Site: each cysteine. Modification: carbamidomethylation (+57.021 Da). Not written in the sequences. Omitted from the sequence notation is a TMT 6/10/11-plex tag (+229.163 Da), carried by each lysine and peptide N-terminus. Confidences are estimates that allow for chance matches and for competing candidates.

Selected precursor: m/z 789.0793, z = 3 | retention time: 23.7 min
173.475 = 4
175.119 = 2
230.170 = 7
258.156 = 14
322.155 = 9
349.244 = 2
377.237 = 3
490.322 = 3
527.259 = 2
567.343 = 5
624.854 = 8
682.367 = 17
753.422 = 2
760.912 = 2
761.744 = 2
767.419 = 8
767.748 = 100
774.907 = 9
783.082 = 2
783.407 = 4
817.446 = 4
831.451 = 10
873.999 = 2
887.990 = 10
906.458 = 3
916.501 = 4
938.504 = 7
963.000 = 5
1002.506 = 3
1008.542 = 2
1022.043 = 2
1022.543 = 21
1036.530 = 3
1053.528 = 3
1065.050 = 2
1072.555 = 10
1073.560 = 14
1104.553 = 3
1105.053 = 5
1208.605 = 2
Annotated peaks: {"175.119": "y1", "230.170": "cleaved tag", "258.156": "y2-CH4SO", "322.155": "y2", "349.244": "a1", "377.237": "b1", "490.322": "b2", "527.259": "y5-CH4SO", "567.343": "b7²⁺", "624.854": "b8²⁺", "682.367": "b9²⁺", "753.422": "y7-CH4SO", "767.748": "prec-CH4SO³⁺", "774.907": "b11²⁺", "783.082": "prec-H2O³⁺", "783.407": "prec-NH3³⁺", "831.451": "b12²⁺", "887.990": "b13²⁺", "916.501": "b14²⁺", "938.504": "y9-CH4SO", "1002.506": "y9", "1022.543": "b16²⁺", "1053.528": "y10-CH4SO"}
Peptide candidates:
1. FLGGGKDDDGQLLGPDM[Oxidation]R	99%
Modified residues: oxidation on M17; Protein's organism: Chlamydomonas reinhardtii; Specificity: one end was not made by the enzyme; Order taken from the database: G3-D7, G10-Q11, P15-D16

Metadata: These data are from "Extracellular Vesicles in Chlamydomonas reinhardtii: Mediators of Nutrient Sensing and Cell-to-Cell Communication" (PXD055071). The sample under study is from Chlamydomonas reinhardtii. Experimental condition: material: extracellular vesicles from culture medium. Protease for the digest: trypsin. Acquisition details: instrument Orbitrap Fusion, fragmentation HCD.